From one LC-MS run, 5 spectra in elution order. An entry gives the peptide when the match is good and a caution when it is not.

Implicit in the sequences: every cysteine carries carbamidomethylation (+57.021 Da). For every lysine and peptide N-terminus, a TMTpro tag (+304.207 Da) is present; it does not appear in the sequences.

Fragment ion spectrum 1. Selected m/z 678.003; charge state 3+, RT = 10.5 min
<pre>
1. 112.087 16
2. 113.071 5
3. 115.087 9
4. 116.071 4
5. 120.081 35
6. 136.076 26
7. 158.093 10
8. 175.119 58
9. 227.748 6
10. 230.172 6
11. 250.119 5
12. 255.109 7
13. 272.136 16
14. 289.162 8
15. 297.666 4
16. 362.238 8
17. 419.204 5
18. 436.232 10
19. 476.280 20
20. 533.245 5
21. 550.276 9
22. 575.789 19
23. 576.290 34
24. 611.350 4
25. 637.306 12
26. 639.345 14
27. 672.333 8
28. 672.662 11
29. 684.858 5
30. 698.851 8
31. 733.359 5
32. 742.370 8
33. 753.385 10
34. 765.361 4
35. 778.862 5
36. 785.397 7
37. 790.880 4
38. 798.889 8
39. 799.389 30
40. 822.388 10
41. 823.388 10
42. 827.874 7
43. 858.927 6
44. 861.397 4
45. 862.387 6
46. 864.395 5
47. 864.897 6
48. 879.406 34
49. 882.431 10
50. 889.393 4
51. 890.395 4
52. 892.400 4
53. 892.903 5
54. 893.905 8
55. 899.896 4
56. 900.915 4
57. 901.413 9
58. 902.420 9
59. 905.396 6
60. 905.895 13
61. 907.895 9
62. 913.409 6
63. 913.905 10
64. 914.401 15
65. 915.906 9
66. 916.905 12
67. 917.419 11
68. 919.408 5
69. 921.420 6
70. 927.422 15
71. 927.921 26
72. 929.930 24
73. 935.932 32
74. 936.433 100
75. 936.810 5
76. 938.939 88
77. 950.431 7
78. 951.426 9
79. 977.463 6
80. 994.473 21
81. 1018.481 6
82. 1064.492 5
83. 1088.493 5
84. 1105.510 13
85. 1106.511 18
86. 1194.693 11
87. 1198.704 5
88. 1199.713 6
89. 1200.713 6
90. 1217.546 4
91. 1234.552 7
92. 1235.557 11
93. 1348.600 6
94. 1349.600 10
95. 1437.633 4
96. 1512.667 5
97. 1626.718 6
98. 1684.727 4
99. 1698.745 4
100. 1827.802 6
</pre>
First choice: GNYNESR(me2)GGQSNFNR
Estimated confidence: highly likely, 85%
Other candidates: none of these (less likely, 15%)
Formula: C78[13C]7H131N27[15N]2O29
Calculated monoisotopic mass: 2030.9843 Da
Annotated peaks: {"Imm-R-NH3": 112.087, "Imm-F": 120.081, "Imm-Y": 136.076, "y1-NH3": 158.093, "y1": 175.119, "y2-NH3": 272.136, "y2": 289.162, "b1": 362.238, "y3-NH3": 419.204, "y3": 436.232, "b2": 476.280, "y4-NH3": 533.245, "y4": 550.276, "y10²⁺": 575.789, "a3": 611.350, "y5": 637.306, "b3": 639.345, "precursor-NH3³⁺": 672.333, "precursor-NH3³⁺ isotope": 672.662, "b11-NH3²⁺": 733.359, "b4": 753.385, "y6": 765.361, "y13²⁺": 778.862, "b12²⁺": 798.889, "y7": 822.388, "y7 isotope": 823.388, "y8-H2O": 861.397, "y8-NH3": 862.387, "y8": 879.406, "b5": 882.431}

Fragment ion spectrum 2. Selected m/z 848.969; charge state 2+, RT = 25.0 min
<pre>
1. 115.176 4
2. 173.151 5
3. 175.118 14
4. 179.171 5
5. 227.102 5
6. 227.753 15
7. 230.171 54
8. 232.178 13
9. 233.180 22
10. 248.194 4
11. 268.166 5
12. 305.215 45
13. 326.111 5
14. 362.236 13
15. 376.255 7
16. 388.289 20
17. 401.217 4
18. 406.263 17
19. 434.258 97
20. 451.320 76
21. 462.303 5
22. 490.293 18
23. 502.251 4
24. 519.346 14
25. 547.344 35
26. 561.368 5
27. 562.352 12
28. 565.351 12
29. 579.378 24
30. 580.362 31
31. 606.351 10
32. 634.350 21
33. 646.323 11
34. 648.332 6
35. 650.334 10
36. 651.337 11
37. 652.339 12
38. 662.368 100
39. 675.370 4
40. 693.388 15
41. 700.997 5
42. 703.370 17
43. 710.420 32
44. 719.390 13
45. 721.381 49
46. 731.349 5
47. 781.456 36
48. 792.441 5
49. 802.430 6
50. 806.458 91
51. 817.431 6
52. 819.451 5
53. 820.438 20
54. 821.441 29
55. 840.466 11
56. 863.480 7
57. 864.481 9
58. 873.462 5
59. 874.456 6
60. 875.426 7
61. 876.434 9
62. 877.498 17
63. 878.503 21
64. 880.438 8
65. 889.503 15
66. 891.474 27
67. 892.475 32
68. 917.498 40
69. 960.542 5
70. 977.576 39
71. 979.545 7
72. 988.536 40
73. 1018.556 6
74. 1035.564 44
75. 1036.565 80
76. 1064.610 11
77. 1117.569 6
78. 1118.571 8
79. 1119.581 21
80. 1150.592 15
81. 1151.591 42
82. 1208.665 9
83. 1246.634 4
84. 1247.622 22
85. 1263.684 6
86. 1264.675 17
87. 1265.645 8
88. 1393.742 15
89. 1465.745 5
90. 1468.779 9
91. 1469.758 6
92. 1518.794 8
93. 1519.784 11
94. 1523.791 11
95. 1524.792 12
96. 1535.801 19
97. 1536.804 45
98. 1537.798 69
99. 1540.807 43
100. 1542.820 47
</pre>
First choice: ELN(deam)GTAPEEK
Estimated confidence: almost certain, 99%
Formula: C61[13C]14H123N13[15N]4O26
Calculated monoisotopic mass: 1695.9176 Da
Annotated peaks: {"whole tag": 305.215, "a1": 406.263, "b1": 434.258, "y1": 451.320, "a2": 519.346, "b2": 547.344, "y2-H2O": 562.352, "y2": 580.362, "b3": 662.368, "b4": 719.390, "a5": 792.441, "b5-H2O": 802.430, "y4": 806.458, "b5": 820.438, "a6": 863.480, "b6-H2O": 873.462, "b6-NH3": 874.456, "y5": 877.498, "b6": 891.474, "b7": 988.536, "y7": 1035.564, "b8": 1117.569, "b8 isotope": 1118.571, "y8": 1150.592, "y9": 1263.684}

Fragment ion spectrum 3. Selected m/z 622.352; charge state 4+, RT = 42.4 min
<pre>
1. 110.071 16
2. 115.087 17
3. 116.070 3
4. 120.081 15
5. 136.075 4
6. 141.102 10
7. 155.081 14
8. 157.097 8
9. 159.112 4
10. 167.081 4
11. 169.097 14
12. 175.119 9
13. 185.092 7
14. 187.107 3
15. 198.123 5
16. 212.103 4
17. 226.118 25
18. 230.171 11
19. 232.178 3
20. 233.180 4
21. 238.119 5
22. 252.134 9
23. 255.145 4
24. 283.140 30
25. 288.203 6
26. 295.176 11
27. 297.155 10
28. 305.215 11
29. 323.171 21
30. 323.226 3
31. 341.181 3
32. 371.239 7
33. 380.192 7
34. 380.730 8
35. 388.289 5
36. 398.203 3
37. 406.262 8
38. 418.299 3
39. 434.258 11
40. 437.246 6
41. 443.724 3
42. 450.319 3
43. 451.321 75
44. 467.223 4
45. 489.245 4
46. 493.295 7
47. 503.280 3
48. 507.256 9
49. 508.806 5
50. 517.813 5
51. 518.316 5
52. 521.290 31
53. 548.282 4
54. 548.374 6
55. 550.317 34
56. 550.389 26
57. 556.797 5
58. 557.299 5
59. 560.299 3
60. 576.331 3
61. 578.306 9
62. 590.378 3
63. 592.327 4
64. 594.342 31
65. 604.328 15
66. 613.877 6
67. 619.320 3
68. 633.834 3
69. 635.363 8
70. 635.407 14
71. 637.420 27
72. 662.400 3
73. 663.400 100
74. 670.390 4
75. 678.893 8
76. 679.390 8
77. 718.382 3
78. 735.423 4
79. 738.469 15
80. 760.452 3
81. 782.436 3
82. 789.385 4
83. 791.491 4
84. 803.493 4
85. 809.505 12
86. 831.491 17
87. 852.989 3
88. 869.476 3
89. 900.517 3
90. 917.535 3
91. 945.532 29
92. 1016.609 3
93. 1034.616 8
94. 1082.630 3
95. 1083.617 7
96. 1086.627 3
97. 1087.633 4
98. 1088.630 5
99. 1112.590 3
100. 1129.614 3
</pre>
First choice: TSGLPANPSPGPAPQATSVK isolated at M+1
Estimated confidence: almost certain, 99%
Formula: C97[13C]14H183N25[15N]4O34
Calculated monoisotopic mass: 2484.3833 Da
Annotated peaks: {"internal-PA-CO": 141.102, "internal-PG": 155.081, "internal-PS-CO": 157.097, "internal-SV-CO": 159.112, "internal-PS-H2O": 167.081, "internal-PA": 169.097, "internal-PS": 185.092, "internal-SV": 187.107, "internal-PQ-CO": 198.123, "internal-NP": 212.103, "internal-PQ": 226.118, "internal-PGP": 252.134, "internal-PAN": 283.140, "internal-APQ": 297.155, "whole tag": 305.215, "internal-PGPA": 323.171, "internal-PANP": 380.192, "internal-PQAT": 398.203, "b1": 406.262, "y1": 451.321, "internal-PANPS": 467.223, "b2": 493.295, "internal-PSPGPA": 507.256, "y7-H2O²⁺": 508.806, "y7²⁺": 517.813, "y7²⁺ isotope": 518.316, "internal-PGPAPQ": 548.282, "b3": 550.317, "y2": 550.389, "a4": 635.407, "y3": 637.420, "b4": 663.400, "y11²⁺": 678.893, "y11²⁺ isotope": 679.390, "y4": 738.469, "b5": 760.452, "y5-H2O": 791.491, "a6": 803.493, "y5": 809.505, "b6": 831.491, "a7": 917.535, "b7": 945.532, "y7-H2O": 1016.609, "y7": 1034.616, "y8-NH3": 1088.630, "b9-NH3": 1112.590, "b9": 1129.614}

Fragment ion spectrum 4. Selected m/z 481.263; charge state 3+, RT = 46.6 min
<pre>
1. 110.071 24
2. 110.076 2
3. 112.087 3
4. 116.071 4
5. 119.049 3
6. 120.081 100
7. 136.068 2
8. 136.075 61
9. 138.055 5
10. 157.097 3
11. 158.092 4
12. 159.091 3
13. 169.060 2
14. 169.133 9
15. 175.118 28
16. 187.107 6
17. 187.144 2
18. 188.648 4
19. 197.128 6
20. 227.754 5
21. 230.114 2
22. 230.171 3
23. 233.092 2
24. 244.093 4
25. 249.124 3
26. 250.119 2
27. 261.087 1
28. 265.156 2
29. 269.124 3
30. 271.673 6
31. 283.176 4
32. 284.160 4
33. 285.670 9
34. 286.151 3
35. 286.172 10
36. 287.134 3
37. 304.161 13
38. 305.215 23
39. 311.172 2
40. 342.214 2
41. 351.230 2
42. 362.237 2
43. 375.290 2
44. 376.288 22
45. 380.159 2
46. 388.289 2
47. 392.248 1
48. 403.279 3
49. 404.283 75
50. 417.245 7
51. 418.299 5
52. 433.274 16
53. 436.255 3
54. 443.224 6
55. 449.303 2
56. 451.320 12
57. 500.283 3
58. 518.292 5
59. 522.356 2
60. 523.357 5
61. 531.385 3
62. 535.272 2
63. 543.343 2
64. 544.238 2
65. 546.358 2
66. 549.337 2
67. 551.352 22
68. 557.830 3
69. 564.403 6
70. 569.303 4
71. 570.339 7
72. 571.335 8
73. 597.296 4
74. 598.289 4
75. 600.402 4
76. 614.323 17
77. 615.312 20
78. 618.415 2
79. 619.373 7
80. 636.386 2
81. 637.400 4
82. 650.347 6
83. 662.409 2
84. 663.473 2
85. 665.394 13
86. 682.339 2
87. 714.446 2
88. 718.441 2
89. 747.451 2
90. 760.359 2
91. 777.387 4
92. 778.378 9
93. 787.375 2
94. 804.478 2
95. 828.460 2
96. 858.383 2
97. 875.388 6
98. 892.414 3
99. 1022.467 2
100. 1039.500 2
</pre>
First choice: VFNYNT(-h2o)LER
Estimated confidence: more likely than not, 70%
Other candidates: none of these (less likely, 30%)
Annotated peaks: {"Imm-R-NH3": 112.087, "Imm-F": 120.081, "Imm-Y": 136.075, "y1-NH3": 158.092, "internal-T(-h2o)L-CO": 169.133, "y1": 175.118, "internal-T(-h2o)L": 197.128, "y2-H2O": 286.151, "y2-NH3": 287.134, "y2": 304.161, "whole tag": 305.215, "internal-NT(-h2o)L": 311.172, "a1": 376.288, "b1": 404.283, "y3": 417.245, "y4": 500.283, "a2": 523.357, "b2": 551.352, "y5-NH3": 597.296, "y5": 614.323, "a3": 637.400, "b3": 665.394, "y6-NH3": 760.359, "y6": 777.387, "b4": 828.460}

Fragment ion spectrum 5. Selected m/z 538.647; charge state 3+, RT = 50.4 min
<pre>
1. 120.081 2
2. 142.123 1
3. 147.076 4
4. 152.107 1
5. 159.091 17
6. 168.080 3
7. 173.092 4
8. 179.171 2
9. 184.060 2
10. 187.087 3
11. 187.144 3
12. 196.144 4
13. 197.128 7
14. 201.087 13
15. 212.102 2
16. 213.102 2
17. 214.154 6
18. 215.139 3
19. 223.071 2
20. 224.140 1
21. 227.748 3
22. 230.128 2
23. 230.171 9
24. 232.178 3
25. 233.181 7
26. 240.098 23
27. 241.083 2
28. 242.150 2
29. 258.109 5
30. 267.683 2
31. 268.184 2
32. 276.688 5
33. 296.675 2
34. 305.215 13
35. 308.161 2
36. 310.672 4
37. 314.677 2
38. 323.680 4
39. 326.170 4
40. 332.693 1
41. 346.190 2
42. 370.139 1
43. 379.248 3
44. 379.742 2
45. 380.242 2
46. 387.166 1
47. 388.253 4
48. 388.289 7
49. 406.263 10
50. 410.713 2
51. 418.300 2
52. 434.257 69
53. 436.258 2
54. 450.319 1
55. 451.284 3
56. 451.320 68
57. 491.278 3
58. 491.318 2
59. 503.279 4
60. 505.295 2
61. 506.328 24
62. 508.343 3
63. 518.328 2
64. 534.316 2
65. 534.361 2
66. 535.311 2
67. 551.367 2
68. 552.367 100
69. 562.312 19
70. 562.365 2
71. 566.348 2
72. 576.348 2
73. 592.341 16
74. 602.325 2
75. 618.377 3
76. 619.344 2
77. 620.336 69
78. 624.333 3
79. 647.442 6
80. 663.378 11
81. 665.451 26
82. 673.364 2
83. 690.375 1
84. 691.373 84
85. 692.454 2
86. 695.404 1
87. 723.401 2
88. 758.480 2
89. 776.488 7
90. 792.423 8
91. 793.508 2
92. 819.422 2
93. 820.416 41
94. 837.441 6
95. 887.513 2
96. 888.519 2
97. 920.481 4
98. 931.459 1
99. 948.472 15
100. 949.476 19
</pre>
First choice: EWAEQLTK isolated at M+1
Estimated confidence: almost certain, 99%
Formula: C61[13C]14H119N13[15N]4O21
Calculated monoisotopic mass: 1611.9118 Da
Annotated peaks: {"Imm-W": 159.091, "internal-AE-CO": 173.092, "internal-LT-CO": 187.144, "internal-LT-H2O": 197.128, "internal-AE": 201.087, "internal-QL-CO": 214.154, "internal-LT": 215.139, "internal-EQ-H2O": 240.098, "internal-QL": 242.150, "internal-EQ": 258.109, "y2-H2O²⁺": 267.683, "y2-H2O²⁺ isotope": 268.184, "y2²⁺": 276.688, "whole tag": 305.215, "internal-WAE": 387.166, "y4-H2O²⁺": 388.253, "a1": 406.263, "b1": 434.257, "y1": 451.320, "y2-H2O": 534.361, "y2": 552.367, "a2": 592.341, "b2-H2O": 602.325, "b2": 620.336, "y3-H2O": 647.442, "a3": 663.378, "y3": 665.451, "b3-H2O": 673.364, "b3": 691.373, "y4-NH3": 776.488, "a4": 792.423, "y4": 793.508, "b4": 820.416, "a5": 920.481, "b5": 948.472, "b5 isotope": 949.476}

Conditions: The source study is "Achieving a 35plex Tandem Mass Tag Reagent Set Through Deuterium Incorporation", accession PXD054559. The sample is from Homo sapiens. The protein sample was treated with trypsin for digestion. Acquired with HCD fragmentation.